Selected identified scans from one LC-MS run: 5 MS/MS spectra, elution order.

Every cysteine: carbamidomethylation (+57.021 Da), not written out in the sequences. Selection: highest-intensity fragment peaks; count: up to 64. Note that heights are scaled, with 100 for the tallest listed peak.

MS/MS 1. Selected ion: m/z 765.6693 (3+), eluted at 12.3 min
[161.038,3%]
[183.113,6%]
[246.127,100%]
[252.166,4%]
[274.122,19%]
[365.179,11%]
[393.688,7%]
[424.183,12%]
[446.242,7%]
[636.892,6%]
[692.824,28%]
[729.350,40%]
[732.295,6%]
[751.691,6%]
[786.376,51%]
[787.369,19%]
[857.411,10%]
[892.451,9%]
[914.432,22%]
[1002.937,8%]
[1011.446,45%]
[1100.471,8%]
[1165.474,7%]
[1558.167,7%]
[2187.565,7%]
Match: CLPGHKEEEDGEGAGPGEQGGGK
Posterior probability: 90%
Elemental formula: C92H143N29O38S
Calculated monoisotopic mass: 2293.9870 Da
Ion assignments:
246.127 → a2
274.122 → b2
365.179 → y8^2
393.688 → y9^2
446.242 → y5
729.350 → y8
786.376 → y9
857.411 → y10
914.432 → y11
1002.937 → y21-NH3^2
1011.446 → y21^2

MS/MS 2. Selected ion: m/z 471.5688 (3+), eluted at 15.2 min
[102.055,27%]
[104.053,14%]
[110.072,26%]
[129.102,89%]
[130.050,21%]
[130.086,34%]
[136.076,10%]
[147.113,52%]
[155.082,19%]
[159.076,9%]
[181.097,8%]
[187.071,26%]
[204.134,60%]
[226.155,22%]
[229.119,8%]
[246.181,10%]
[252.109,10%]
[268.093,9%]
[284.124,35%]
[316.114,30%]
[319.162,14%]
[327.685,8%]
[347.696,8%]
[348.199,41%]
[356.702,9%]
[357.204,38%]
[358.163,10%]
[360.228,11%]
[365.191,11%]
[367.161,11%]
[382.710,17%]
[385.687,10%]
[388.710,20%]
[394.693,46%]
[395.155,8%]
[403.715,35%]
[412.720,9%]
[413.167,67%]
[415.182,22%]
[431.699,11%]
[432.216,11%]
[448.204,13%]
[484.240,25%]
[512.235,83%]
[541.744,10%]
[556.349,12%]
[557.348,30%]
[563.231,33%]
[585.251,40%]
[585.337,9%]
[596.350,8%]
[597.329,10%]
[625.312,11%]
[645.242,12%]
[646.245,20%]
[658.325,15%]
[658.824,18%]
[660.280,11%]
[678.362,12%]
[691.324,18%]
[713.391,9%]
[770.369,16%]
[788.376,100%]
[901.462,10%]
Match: PGEEVIPKDEN(deam)GK
Posterior probability: 99%
Elemental formula: C60H97N15O24
Calculated monoisotopic mass: 1411.6831 Da
Ion assignments:
102.055 → imm. E
129.102 → y1-H2O
130.086 → y1-NH3
147.113 → y1
155.082 → b2
159.076 → GE-CO internal
187.071 → GE internal
204.134 → y2
226.155 → PK internal
229.119 → EV internal
284.124 → b3
316.114 → GEE internal
319.162 → y3
358.163 → EEV internal
385.687 → y7-H2O^2
394.693 → y7^2
395.155 → b4-H2O
413.167 → b4
415.182 → GEEV internal
448.204 → y4
484.240 → a5
512.235 → b5
563.231 → y5
585.251 → PKDEN(deam) internal
658.325 → y12^2
658.824 → y12^2 iso1
691.324 → y6
770.369 → y7-H2O
788.376 → y7
901.462 → y8

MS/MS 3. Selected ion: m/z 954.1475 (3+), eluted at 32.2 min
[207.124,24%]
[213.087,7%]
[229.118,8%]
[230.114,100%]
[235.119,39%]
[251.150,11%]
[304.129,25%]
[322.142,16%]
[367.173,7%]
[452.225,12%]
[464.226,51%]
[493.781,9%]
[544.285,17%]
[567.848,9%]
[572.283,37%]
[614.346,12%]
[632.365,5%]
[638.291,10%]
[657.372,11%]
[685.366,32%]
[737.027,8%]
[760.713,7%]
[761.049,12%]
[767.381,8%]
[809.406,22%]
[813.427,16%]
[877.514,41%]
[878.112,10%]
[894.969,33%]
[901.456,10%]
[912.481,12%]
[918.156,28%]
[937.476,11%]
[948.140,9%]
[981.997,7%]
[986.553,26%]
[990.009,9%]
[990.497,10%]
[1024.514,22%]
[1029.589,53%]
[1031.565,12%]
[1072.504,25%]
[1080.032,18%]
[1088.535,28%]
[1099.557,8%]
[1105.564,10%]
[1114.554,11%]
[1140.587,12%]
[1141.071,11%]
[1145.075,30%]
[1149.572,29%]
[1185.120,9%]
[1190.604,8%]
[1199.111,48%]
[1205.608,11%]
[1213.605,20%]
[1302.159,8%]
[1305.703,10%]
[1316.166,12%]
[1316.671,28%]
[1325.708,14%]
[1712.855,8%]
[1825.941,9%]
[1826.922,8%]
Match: ASYIHLQGSDLRPQFHQFTAVPHPN
Posterior probability: 90%
Elemental formula: C130H190N38O36
Calculated monoisotopic mass: 2859.4205 Da
Ion assignments:
207.124 → PH-CO internal
213.087 → y2-NH3
229.118 → DL internal
230.114 → y2
235.119 → PH internal
251.150 → IH internal
304.129 → b3-H2O
322.142 → b3
367.173 → y3
464.226 → y4
544.285 → a5
572.283 → b5
657.372 → a6
685.366 → b6
813.427 → b7
894.969 → y15^2
901.456 → y23^3
948.140 → p-H2O^3
990.009 → b17^2
1024.514 → y18^2
1072.504 → b10
1080.032 → y19-NH3^2
1088.535 → y19^2
1141.071 → b20-NH3^2
1145.075 → y20^2
1149.572 → b20^2
1190.604 → b21-NH3^2
1199.111 → b21^2
1213.605 → y21^2
1316.166 → b23^2
1316.671 → b23^2 iso1

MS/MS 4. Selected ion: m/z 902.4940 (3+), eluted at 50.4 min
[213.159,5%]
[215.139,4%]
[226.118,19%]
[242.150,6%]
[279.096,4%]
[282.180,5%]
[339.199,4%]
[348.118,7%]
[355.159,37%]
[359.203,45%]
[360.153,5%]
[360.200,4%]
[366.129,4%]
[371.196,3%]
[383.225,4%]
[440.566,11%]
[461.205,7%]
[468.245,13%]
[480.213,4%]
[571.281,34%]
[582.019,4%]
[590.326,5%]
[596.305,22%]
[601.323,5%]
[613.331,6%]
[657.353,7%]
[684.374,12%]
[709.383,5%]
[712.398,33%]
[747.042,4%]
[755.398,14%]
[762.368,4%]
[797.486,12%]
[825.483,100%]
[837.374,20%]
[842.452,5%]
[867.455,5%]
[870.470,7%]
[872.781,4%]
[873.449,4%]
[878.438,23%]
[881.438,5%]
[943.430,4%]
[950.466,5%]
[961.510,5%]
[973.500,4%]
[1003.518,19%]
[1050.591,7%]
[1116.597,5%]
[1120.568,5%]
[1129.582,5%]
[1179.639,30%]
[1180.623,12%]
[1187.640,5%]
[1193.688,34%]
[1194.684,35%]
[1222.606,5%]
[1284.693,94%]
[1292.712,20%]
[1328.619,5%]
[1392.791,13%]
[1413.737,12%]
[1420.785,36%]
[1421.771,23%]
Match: RVDIEVLPQELQPALTFALPDPSR as its M+1 isotope
Posterior probability: 90%
Elemental formula: C122H198N32O37
Calculated monoisotopic mass: 2703.4596 Da
Ion assignments:
213.159 → VL internal
215.139 → LT internal
226.118 → PQ internal
242.150 → LQ internal
282.180 → PAL internal
339.199 → LPQ internal
355.159 → PQE internal
359.203 → y3
383.225 → PALT internal
468.245 → LPQE internal
571.281 → y5
590.326 → b10^2
596.305 → b5-NH3
613.331 → b5
684.374 → y6
712.398 → b6
755.398 → y7
797.486 → a7
825.483 → b7
1003.518 → y9
1050.591 → b9
1116.597 → y10
1179.639 → b10
1187.640 → y11
1284.693 → y12
1292.712 → b11
1392.791 → a12
1420.785 → b12

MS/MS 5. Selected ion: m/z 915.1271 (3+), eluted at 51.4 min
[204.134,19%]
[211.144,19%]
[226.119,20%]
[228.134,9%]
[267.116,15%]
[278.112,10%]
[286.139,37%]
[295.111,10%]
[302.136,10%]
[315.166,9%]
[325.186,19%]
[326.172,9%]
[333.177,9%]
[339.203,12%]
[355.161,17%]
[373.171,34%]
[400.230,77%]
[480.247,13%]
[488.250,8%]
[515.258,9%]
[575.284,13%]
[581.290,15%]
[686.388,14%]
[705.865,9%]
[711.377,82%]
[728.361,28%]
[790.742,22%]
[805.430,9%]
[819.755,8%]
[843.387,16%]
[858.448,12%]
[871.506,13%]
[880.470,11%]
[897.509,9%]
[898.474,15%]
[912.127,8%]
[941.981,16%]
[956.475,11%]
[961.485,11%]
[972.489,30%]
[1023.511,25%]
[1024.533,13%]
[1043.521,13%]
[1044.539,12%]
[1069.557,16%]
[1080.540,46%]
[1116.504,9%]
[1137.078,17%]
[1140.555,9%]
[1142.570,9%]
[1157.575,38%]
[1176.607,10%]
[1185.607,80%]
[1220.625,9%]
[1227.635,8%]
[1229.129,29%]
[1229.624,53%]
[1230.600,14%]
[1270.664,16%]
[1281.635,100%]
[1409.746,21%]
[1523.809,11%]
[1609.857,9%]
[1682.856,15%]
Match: ADVSPINYSLCLKPDLLDFTFEGK as its M+1 isotope
Posterior probability: 90%
Elemental formula: C125H192N28O39S
Calculated monoisotopic mass: 2741.3622 Da
Ion assignments:
204.134 → y2
211.144 → PI internal
228.134 → IN internal
278.112 → NY internal
286.139 → b3
302.136 → DVS internal
315.166 → y3-H2O
325.186 → PIN internal
326.172 → PDL internal
333.177 → y3
355.161 → b4-H2O
373.171 → b4
480.247 → y4
488.250 → PINY internal
575.284 → PINYS internal
581.290 → y5
728.361 → y6
819.755 → y21^3
843.387 → y7
898.474 → y15^2
941.981 → y16^2
956.475 → y8
1023.511 → y17^2
1069.557 → y9
1080.540 → y18^2
1137.078 → y19^2
1176.607 → y20-H2O^2
1185.607 → y20^2
1220.625 → y21-NH3^2
1229.129 → y21^2
1229.624 → y21^2 iso1
1281.635 → y11
1409.746 → y12
1682.856 → y14

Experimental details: The sample was prepared from Homo sapiens. Recorded for this sample: run type: fraction series; strain: MHCC97H; material: cells; health: hepatocellular carcinoma; method: Q Exactive, data-dependent LC-MS/MS; fraction: fraction 14. Dissociation method: HCD.